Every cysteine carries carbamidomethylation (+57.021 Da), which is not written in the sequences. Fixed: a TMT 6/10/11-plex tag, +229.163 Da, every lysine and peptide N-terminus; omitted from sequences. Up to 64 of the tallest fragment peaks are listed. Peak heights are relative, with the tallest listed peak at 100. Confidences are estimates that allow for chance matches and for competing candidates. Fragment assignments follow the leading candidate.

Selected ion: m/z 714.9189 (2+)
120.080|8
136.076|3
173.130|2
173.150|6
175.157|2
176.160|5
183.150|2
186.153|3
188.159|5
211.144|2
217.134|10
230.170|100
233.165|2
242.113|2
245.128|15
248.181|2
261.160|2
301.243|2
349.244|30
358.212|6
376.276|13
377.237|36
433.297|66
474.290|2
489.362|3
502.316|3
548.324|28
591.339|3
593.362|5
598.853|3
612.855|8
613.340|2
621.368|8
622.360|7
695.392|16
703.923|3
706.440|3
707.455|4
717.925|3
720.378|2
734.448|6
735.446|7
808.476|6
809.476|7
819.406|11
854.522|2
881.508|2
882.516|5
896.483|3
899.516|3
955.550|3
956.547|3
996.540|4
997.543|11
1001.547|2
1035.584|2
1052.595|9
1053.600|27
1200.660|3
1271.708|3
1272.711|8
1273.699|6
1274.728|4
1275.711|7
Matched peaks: 230.17 cleaved tag, 433.30 y2+, 377.24 b1+, 349.24 a1+, 548.32 y3+, 695.39 y4+, 245.13 int(PF), 376.28 y1+, 217.13 int(PF-CO), 1052.60 y7+, 120.08 immonium F, 734.45 b4+, 808.48 y5+, 358.21 int(PFL), 593.36 a3+, 996.54 b6+, 956.55 y6+ isotope, 955.55 y6+, 474.29 b2+, 233.17 int(FL-CO), 261.16 int(FL), 881.51 b5+
Possible peptides:
1) FPFLFN(deam)GK [0.95]
Intensity explained: 65%
Backbone bonds with an ion: 7 of 7
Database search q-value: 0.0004
Stretches of unproven order: none

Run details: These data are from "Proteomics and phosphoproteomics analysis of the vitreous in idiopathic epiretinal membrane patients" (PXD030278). The sample comes from Homo sapiens. Conditions of this sample: material: vitreous humor. The sample was digested using trypsin. MS/MS on Orbitrap Exploris 480, fragmentation by HCD.